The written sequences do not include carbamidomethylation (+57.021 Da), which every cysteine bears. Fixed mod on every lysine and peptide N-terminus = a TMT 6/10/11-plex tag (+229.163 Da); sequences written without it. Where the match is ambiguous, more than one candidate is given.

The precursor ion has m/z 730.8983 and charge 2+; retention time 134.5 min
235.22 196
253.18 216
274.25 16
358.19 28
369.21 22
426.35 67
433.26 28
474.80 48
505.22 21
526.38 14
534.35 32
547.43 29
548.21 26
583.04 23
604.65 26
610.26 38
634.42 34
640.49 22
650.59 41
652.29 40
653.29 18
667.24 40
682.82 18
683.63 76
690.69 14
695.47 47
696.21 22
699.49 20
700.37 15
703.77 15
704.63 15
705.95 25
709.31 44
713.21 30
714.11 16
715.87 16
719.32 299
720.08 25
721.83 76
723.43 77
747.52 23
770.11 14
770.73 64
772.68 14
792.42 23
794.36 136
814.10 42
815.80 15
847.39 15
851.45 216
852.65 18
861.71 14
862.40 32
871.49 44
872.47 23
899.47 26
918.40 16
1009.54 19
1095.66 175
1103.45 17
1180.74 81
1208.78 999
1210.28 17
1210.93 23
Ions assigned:
- 253.18: y2
- 610.26: y5
- 667.24: y6
- 358.19: b1
- 505.22: b2
- 652.29: b3
- 723.43: b4
- 794.36: b5
- 851.45: b6
- 1095.66: b8
- 1208.78: b9
- 235.22: y2-H2O
- 634.42: b3-H2O
- 695.47: a4
- 1180.74: a9
- 653.29: b3 M+1
- 852.65: b6 M+1
Top candidate: QFFAAGPFLPH [99%]
Modified residues: only the fixed ones; Chemical formula: C70[13C]4H102N15[15N]O15; Precursor error: +0.4 ppm; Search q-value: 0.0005; Source protein: Ribonucleases P/MRP protein subunit RPP25 (PAPYR_6540, A0ABQ8UJH5); Observed mass: 1459.782 Da; Peptide ends: one end was not made by the enzyme; Order not shown by the fragments: P7-F8, P10-H11

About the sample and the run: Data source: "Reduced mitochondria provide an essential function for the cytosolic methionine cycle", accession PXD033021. The sample was sourced from Paratrimastix pyriformis. Sample conditions: material: cells; tmt channels: differential centrifugation subcellular fractions (LOPIT). Digestion of the proteins employed trypsin. Measured on Orbitrap Fusion (CID). Expect fragment mass errors of up to 0.5 m/z.